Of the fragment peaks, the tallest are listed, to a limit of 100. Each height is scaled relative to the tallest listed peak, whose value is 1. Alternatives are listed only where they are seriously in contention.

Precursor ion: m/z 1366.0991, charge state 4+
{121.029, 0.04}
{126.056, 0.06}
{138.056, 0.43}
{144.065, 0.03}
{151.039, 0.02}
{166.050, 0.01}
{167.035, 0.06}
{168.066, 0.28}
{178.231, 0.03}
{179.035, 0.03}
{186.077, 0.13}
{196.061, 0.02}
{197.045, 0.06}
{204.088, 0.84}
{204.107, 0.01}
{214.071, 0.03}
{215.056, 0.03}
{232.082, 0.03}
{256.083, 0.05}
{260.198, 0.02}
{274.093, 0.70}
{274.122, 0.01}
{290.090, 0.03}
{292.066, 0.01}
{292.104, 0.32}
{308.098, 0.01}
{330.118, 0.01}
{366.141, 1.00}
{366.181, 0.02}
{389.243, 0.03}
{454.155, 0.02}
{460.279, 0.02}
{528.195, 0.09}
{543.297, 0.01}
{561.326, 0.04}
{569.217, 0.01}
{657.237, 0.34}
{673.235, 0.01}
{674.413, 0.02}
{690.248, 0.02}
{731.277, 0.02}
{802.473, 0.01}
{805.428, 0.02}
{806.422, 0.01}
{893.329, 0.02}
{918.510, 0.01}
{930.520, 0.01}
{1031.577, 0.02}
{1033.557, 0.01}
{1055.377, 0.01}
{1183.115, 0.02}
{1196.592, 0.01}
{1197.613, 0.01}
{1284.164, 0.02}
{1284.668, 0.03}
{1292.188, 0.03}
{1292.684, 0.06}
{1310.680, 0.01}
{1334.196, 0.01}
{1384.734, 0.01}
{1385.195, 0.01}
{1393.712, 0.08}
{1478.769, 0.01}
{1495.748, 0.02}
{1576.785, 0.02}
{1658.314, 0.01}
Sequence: FAPNIYVLDYLNETQQLTAELK with an N-glycan of about 2878 Da, composition not settled
Reliability: 90%
Neutral mass: 5460.367 Da
Fragment assignments: 138.06 -> HexNAc fragment oxonium; 144.07 -> HexNAc fragment oxonium; 168.07 -> HexNAc-2H2O oxonium; 186.08 -> HexNAc-H2O oxonium; 204.09 -> HexNAc oxonium; 260.20 -> y2; 274.09 -> NeuAc-H2O oxonium; 292.10 -> NeuAc oxonium; 366.14 -> HexHexNAc oxonium; 389.24 -> y3; 460.28 -> y4; 528.20 -> Hex2HexNAc oxonium; 543.30 -> b5; 561.33 -> y5; 657.24 -> HexHexNAcNeuAc oxonium; 674.41 -> y6; 802.47 -> y7; 805.43 -> b7; 918.51 -> b8; 930.52 -> y8; 1031.58 -> y9; 1183.12 -> y20^2+; 1196.59 -> b10; 1292.19 -> Y0^2+; 1292.68 -> Y0^2+ 13C; 1393.71 -> Y1^2+

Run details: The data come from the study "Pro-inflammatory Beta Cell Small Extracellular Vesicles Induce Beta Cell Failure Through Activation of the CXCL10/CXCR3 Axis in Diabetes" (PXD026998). Sample source (organism): Mus musculus. Recorded for this sample: strain: MIN6; material: small extracellular vesicles from beta cells; treatment: pro-inflammatory cytokines. Digested with trypsin. MS2 spectra: HCD, acquired on Orbitrap Fusion Lumos.